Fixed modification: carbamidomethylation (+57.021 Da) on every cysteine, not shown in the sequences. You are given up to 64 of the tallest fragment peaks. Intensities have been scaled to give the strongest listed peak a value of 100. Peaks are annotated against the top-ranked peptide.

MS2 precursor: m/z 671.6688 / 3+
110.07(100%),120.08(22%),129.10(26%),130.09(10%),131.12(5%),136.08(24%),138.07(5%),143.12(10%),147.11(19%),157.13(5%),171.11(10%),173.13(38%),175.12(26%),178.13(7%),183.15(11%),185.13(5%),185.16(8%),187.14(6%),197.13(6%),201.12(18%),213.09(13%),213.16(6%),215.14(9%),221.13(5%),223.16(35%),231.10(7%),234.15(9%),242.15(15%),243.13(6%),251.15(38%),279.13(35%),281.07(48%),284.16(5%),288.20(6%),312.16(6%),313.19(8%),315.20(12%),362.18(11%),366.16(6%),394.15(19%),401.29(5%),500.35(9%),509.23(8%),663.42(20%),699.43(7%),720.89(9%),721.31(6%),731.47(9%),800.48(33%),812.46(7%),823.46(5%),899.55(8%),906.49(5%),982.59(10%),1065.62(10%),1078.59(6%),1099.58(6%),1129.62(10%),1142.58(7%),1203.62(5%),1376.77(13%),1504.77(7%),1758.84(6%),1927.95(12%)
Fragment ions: 110.07: immonium H; 251.15: b2; 223.16: a2; 800.48: y6; 175.12: y1; 136.08: immonium Y; 663.42: y5; 362.18: b3-H2O; 982.59: y8-CH4SO; 1129.62: y9-CH4SO; 500.35: y4; 509.23: b4; 899.55: y7; 1504.77: y12; 721.31: b6; 288.20: y2; 312.16: internal-PDV; 401.29: y3
Top hit: HLEEPDVM[Oxidation]M[Oxidation]VHYVLLR (prob. 99%)
Mods: oxidation on M8 and oxidation on M9
Elemental formula: C89H141N23O26S2
Calculated mass: 2011.9860 Da
Precursor error: -0.7 ppm
Share of listed intensity explained: 41%
Bonds covered: 10 of 15
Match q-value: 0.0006
Protein match: NEDD8-activating enzyme E1 regulatory subunit (LOC118281876, A0A2H1WS32)
Neutral mass: 2011.985 Da
Stretches of unproven order: H1-L2, P5-D6, V7-M9

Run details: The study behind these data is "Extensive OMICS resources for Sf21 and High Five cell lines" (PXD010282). Organisms in this study: Spodoptera frugiperda and Trichoplusia ni. Sample conditions: strain: Sf21; material: cells; extract: tryptic peptides, high pH reversed-phase prefractionated; method: MaxQuant Andromeda peak list, HCD FTMS. Proteolytic enzyme: trypsin. Charge deconvolution was applied to those fragments whose charge was readable.